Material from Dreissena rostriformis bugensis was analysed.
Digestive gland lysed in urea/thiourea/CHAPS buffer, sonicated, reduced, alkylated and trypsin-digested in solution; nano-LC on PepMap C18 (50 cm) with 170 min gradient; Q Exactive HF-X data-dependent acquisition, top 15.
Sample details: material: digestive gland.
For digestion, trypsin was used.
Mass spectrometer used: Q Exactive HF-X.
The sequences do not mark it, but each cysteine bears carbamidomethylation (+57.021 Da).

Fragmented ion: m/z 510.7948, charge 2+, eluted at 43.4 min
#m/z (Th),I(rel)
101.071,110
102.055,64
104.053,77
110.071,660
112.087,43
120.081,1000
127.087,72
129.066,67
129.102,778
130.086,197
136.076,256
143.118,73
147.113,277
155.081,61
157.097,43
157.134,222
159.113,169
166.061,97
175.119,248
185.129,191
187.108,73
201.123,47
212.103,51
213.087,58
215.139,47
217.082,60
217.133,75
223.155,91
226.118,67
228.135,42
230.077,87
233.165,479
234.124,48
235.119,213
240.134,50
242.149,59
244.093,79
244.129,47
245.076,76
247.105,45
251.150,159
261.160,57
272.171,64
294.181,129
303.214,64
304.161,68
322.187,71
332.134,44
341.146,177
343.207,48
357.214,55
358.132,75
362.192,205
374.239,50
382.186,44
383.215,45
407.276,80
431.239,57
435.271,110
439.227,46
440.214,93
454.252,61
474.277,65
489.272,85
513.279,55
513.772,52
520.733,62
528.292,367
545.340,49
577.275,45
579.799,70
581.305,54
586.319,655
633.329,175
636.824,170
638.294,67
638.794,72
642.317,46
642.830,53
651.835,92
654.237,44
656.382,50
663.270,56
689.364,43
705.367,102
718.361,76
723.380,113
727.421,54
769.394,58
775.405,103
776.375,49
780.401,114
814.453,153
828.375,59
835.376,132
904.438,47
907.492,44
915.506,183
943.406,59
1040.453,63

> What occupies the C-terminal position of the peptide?
Lysine, symbol K.

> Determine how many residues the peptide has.
It has 9 residues.

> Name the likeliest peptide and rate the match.
LAIHPDQVK 0.99

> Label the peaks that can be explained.
y_1-H2O	129.10
immonium H	110.07
y_5	586.32
y_1	147.11
a_2	157.13
y_6^2	362.19
y_1-NH3	130.09
b_2	185.13
PDQ internal	341.15
y_6	723.38
b_4	435.27
immonium Q	101.07
b_7	775.41
y_6-H2O	705.37
PDQV internal	440.21
y_4	489.27
a_4	407.28
AIH internal	322.19
y_8^2	454.25
y_3-NH3	357.21
y_3	374.24
y_8	907.49

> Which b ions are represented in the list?
b2, b4 and b7.

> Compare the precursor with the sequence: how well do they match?
Expected m/z 510.7955; deviation -1.3 ppm.

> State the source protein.
Echinoderm microtubule-associated protein-like 2 (DPMN_101980, A0A9D4LKE9, Dreissena polymorpha), residues 285 to 293; the same sequence is also encoded elsewhere (other genes: 2).